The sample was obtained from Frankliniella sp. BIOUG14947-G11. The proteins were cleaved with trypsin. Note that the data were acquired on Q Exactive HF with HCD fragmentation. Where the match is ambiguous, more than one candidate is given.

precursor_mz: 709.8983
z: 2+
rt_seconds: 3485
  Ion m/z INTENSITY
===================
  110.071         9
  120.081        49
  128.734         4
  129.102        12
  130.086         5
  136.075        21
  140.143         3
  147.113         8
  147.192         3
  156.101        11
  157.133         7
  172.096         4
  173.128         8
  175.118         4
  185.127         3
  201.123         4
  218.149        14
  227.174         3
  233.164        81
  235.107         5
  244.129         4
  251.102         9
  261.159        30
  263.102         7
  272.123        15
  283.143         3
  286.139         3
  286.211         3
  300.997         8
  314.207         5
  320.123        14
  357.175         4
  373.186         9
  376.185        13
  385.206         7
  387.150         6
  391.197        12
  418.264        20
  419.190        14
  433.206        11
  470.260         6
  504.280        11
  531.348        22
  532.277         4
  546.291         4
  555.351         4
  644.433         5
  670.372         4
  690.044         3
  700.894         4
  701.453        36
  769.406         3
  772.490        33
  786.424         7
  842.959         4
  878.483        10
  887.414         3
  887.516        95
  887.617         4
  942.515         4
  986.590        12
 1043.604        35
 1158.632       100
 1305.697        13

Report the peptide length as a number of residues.
It has 13 residues.

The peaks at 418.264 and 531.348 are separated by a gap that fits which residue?
A residue mass of 113.084, that of leucine or isoleucine (L/I), matches the observed gap of 113.084.

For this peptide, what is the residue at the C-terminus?
Lysine, i.e. K.

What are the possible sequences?
IFDGVDAGILK(+72.02)AK, probability 90%

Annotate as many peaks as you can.
147.113 (y1) | 218.149 (y2) | 418.264 (y3) | 531.348 (y4) | 644.433 (y5) | 701.453 (y6) | 772.490 (y7) | 887.516 (y8) | 986.590 (y9) | 1043.604 (y10) | 1158.632 (y11) | 1305.697 (y12) | 261.159 (b2) | 376.185 (b3) | 433.206 (b4) | 532.277 (b5) | 129.102 (y1-H2O) | 130.086 (y1-NH3) | 201.123 (y2-NH3) | 233.164 (a2) | 504.280 (a5) | 700.894 (precursor-H2O^2+) | 227.174 (internal IL) | 235.107 (internal FD-CO) | 263.102 (internal FD) | 272.123 (internal DGV) | 286.139 (internal VDA) | 286.211 (internal LK(+72.02)-CO) | 314.207 (internal LK(+72.02)) | 320.123 (internal FDG) | 357.175 (internal DAGI) | 387.150 (internal DGVD) | 419.190 (internal FDGV) | 120.081 (Imm-F)

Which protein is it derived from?
Apolipophorins (LOC113210405, A0A9C6UD72, Frankliniella occidentalis), residues 776 to 788.

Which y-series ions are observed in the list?
y1, y2, y3, y4, y5, y6, y7, y8, y9, y10, y11 and y12.

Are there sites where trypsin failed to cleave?
The peptide contains none.